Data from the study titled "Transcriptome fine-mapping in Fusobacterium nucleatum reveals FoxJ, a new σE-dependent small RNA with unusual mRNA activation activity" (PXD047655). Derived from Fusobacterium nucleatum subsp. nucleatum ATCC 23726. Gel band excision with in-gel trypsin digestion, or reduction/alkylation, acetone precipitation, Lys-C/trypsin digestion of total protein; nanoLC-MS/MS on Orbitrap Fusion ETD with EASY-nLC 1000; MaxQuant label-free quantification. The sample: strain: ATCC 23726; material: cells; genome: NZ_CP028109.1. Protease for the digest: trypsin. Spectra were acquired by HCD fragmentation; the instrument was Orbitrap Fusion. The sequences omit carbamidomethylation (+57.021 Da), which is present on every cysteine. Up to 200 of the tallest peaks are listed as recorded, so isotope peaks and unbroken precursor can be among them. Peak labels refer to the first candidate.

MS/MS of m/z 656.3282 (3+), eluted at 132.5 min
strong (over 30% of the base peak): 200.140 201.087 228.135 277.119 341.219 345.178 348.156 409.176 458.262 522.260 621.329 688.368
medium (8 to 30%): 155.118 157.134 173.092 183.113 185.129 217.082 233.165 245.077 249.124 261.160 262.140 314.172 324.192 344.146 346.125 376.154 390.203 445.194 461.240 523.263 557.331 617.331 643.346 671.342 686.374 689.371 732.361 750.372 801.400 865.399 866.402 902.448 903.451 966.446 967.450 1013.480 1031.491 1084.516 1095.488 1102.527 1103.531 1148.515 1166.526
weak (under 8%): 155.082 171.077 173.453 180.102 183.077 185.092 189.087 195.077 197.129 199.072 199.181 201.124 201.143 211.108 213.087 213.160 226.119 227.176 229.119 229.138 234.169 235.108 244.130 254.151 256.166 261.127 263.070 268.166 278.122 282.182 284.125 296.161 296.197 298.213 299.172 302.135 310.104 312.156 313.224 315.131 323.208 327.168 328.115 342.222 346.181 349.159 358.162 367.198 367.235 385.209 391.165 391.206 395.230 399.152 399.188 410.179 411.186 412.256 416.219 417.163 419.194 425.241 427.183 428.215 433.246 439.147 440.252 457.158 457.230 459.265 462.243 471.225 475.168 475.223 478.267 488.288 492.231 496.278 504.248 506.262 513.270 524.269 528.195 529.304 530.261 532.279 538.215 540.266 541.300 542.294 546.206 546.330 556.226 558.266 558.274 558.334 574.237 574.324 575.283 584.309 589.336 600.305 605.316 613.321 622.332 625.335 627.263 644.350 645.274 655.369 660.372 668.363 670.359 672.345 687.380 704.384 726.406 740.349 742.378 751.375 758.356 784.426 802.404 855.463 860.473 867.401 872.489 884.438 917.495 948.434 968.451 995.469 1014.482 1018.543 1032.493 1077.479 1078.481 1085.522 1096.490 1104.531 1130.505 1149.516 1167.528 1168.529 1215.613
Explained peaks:
- 262.140: y(2) +DK
- 409.176: y(3) +M[+15.9949]
- 522.260: y(4) +L
- 621.329: y(5) +V
- 750.372: y(6) +E
- 865.399: y(7) +D
- 966.446: y(8) +T
- 1095.488: y(9) +E
- 1166.526: y(10) +A
- 740.349: y(13) 2+ +EAI
- 228.135: b(2) +NL
- 341.219: b(3) +L
- 488.288: b(4) +F
- 617.331: b(5) +E
- 688.368: b(6) +A
- 872.489: b(8) +IA
- 244.130: y(2)-H2O
- 345.178: y(3)-CH4SO
- 391.165: y(3)-H2O
- 458.262: y(4)-CH4SO
- 504.248: y(4)-H2O
- 557.331: y(5)-CH4SO
- 686.374: y(6)-CH4SO
- 732.361: y(6)-H2O
- 801.400: y(7)-CH4SO
- 902.448: y(8)-CH4SO
- 948.434: y(8)-H2O
- 1031.491: y(9)-CH4SO
- 1077.479: y(9)-H2O
- 1102.527: y(10)-CH4SO
- 1148.515: y(10)-H2O
- 1215.613: y(11)-CH4SO
- 211.108: b(2)-NH3
- 323.208: b(3)-H2O
- 324.192: b(3)-NH3
- 600.305: b(5)-NH3
- 670.359: b(6)-H2O
- 671.342: b(6)-NH3
- 784.426: b(7)-NH3
- 855.463: b(8)-NH3
- 200.140: a(2)
- 313.224: a(3)
- 589.336: a(5)
- 660.372: a(6)
- 157.134: int(AI-CO)
- 173.092: int(EA-CO)
- 183.077: int(EA-H2O)
- 185.129: int(AI)
- 189.087: int(TD-CO)
- 199.072: int(TD-H2O)
- 199.181: int(LL-CO)
- 201.087: int(EA)
- 201.124: int(EV-CO)
- 213.160: int(VL)
- 217.082: int(TD)
- 227.176: int(LL)
- 229.119: int(EV)
- 233.165: int(LF-CO)
- 245.077: int(DE)
- 249.124: int(FE-CO)
- 256.166: int(AIA)
- 261.127: int(LM[+15.9949])
- 261.160: int(LF)
- 263.070: int(M[+15.9949]D)
- 277.119: int(FE)
- 284.125: int(AET-H2O)
- 296.161: int(EAI-H2O)
- 302.135: int(AET)
- 314.172: int(EAI)
- 328.115: int(ETD-H2O)
- 344.146: int(DEV)
- 346.125: int(ETD)
- 348.156: int(FEA)
- 376.154: int(LM[+15.9949]D)
- 385.209: int(EAIA)
- 390.203: int(LFE)
- 417.163: int(AETD)
- 445.194: int(TDEV)
- 457.230: int(DEVL)
- 461.240: int(LFEA)
- 475.168: int(ETDE)
- 475.223: int(VLM[+15.9949]D)
- 201.143: a(2) isotope
- 229.138: b(2) isotope
- 234.169: int(LF-CO) isotope
- 278.122: int(FE) isotope
- 342.222: b(3) isotope
- 346.181: y(3)-CH4SO isotope
- 349.159: int(FEA) isotope
- 391.206: int(LFE) isotope
- 410.179: y(3) isotope
- 411.186: y(3) 2nd isotope
- 459.265: y(4)-CH4SO isotope
- 462.243: int(LFEA) isotope
- 523.263: y(4) isotope
- 524.269: y(4) 2nd isotope
- 558.334: y(5)-CH4SO isotope
- 622.332: y(5) isotope
- 672.345: b(6)-NH3 isotope
- 687.380: y(6)-CH4SO isotope
- 689.371: b(6) isotope
- 751.375: y(6) isotope
- 802.404: y(7)-CH4SO isotope
- 866.402: y(7) isotope
- 867.401: y(7) 2nd isotope
- 903.451: y(8)-CH4SO isotope
- 967.450: y(8) isotope
- 968.451: y(8) 2nd isotope
- 1032.493: y(9)-CH4SO isotope
- 1078.481: y(9)-H2O isotope
- 1096.490: y(9) isotope
- 1103.531: y(10)-CH4SO isotope
- 1104.531: y(10)-CH4SO 2nd isotope
- 1149.516: y(10)-H2O isotope
- 1167.528: y(10) isotope
- 1168.529: y(10) 2nd isotope
Suggested sequence: NLLFEAIAETDEVLM[+15.9949]DK (prob. 99%)
Cleavages seen: 14 of 16
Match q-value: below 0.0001
Neutral mass: 1965.963 Da